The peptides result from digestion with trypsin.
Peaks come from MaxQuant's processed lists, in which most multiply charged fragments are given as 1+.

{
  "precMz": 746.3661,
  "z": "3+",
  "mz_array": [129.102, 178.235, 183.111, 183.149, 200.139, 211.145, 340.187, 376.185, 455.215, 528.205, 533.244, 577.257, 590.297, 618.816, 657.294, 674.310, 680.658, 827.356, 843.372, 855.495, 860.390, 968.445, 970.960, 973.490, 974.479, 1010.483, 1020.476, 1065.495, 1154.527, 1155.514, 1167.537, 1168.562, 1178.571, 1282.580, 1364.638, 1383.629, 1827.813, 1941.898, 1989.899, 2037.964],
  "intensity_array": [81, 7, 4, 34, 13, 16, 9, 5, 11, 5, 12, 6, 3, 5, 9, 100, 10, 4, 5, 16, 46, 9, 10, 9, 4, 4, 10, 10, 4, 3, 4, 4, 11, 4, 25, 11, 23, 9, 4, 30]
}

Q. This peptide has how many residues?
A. Length: 20 residues.

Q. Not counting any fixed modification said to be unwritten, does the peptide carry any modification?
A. The answer is no.

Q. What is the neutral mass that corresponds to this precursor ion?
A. 2236.076 Da [(m/z − 1.00728) × 3].

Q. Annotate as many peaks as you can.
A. y(3) +NDK 376.185 | y(5) +SN 577.257 | y(6) +P 674.310 | y(7) +W 860.390 | y(11) 1282.580 | y(12) +T 1383.629 | y(16) 1827.813 | y(17)^2 +L 970.960 | y(18) +P 2037.964 | b(2) +AK 200.139 | y(1)-18 129.102 | y(18)-18^2 1010.483 | b(2)-17 183.111 | PL-28 internal 183.149 | PL internal 211.145 | PLE internal 340.187 | PLED internal 455.215 | PSNND internal 528.205

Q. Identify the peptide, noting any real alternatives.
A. AKPLEDTVTDGHLWPSNNDK, almost certain, 99%

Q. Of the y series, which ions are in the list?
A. y3, y5, y6, y7, y11, y12, y16, y17 and y18.